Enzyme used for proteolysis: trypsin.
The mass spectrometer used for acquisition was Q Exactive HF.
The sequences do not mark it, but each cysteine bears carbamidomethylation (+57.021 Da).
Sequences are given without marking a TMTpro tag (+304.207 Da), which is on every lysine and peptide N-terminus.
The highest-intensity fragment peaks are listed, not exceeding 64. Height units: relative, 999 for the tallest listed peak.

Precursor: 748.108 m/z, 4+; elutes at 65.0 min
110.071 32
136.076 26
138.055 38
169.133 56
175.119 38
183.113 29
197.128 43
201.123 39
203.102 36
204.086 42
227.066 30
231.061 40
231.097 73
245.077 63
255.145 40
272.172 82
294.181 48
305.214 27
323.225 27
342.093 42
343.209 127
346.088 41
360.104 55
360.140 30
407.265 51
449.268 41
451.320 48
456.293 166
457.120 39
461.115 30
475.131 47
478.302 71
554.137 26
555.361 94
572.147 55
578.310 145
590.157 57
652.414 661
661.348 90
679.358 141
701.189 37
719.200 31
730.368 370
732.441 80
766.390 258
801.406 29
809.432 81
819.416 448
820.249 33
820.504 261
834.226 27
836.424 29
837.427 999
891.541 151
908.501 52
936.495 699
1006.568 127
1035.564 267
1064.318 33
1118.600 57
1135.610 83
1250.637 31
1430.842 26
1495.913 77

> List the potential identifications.
1) GSETSAVVTEEDDDDEDAAPPVIAPR (99%)

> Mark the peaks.
- b6, 837.427
- b7, 936.495
- y6, 652.414
- b6-H2O, 819.416
- b8, 1035.564
- y8, 820.504
- b5, 766.390
- y4, 456.293
- y9, 891.541
- b3, 578.310
- b4, 679.358
- y3, 343.209
- y10, 1006.568
- y5, 555.361
- b4-H2O, 661.348
- y11, 1135.610
- y2, 272.172
- a6, 809.432
- y7-NH3, 732.441
- internal ET, 231.097
- internal PPVIA, 478.302
- internal ED, 245.077
- b9-H2O, 1118.600
- internal PV-CO, 169.133
- internal EDD, 360.104
- a7, 908.501
- internal PPVI, 407.265
- internal PPV, 294.181
- internal EDDD, 475.131
- internal PV, 197.128
- internal EDD-H2O, 342.093
- internal DDD, 346.088
- b2, 449.268
- internal DD, 231.061
- y2-NH3, 255.145
- internal VT, 201.123
- y1, 175.119
- internal ET-CO, 203.102
- y12, 1250.637
- internal TEE, 360.140
- internal DDDD, 461.115
- internal ED-H2O, 227.066
- internal VT-H2O, 183.113
- tag ion, 305.214